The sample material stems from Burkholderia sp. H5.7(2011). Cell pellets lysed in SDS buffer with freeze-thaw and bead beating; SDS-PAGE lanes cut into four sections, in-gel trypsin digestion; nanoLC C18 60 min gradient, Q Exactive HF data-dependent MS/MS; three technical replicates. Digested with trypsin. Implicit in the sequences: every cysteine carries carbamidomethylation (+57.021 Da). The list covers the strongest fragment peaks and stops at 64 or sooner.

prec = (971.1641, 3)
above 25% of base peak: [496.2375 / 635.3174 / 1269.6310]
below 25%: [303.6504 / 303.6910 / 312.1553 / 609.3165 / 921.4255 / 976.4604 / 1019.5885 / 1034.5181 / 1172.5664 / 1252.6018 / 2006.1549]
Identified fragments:
976.4604 y9
1172.5664 y11
1269.6310 y12
635.3174 y12++
921.4255 b8
1034.5181 b9
1252.6018 y12-NH3
312.1553 b3-CH4SO
496.2375 PSPVD internal
Ranking:
1. M(+15.99)LDAVIDFLPSPVDIPPVTGELENGEK, toss-up
Precursor neutral mass: 2910.470 Da